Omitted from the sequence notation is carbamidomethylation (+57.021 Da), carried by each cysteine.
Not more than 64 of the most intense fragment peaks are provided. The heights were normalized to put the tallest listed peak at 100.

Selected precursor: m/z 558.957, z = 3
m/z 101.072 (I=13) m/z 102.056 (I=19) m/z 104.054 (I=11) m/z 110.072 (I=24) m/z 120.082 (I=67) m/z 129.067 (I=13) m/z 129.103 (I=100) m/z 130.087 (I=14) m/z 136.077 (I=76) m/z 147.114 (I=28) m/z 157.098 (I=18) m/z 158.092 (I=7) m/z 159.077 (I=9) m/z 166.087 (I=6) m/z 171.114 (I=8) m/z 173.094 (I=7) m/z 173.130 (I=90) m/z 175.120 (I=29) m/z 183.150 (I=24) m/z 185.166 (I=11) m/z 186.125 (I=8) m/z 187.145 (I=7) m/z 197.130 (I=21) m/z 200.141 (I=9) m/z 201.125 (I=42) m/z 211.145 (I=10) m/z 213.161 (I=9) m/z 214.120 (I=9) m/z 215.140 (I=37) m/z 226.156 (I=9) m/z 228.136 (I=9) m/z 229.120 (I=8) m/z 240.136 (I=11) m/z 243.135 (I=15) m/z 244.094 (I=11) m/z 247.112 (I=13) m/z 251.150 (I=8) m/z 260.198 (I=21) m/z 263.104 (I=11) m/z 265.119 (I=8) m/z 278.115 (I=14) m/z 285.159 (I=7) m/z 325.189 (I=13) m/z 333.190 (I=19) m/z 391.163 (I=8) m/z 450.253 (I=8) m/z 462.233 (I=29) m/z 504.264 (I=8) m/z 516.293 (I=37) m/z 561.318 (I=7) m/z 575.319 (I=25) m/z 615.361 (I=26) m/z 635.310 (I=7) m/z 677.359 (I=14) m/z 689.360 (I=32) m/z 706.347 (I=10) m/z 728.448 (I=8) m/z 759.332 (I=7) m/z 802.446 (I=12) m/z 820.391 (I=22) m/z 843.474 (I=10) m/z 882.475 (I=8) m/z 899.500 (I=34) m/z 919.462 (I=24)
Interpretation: GVENYNVPLNIEASR, 99%
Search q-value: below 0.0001; From protein: Mitochondrial 54S ribosomal protein YmL10/YmL18 (MRPL10, Q59ZI7); Taxon: Candida albicans; Stretches of unproven order: G1-V2, E3-V7, A13-S14
Labelled peaks:
- imm. E, 102.06
- a(2), 129.10
- imm. Y, 136.08
- b(2), 157.10
- y(1)-17, 158.09
- y(1), 175.12
- PLN internal, 325.19
- y(3), 333.19
- y(8)^2, 450.25
- y(4), 462.23
- y(5), 575.32
- y(6), 689.36
- b(7)-17, 759.33
- y(7), 802.45
- y(8)-17, 882.48
- y(8), 899.50
Probable co-eluting peptide: GAFDLVGVANR (2+), giving b(2) 129.07, b(4) 391.16, y(5) 516.29, y(6) 615.36, y(7) 728.45, y(8) 843.47

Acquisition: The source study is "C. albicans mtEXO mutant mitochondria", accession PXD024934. The origin of the sample is Candida albicans. The sample: material: isolated mitochondria; extract: FASP trypsin digest. Protein cleavage by trypsin. The measurements used LTQ Orbitrap Elite as the mass spectrometer and HCD for fragmentation.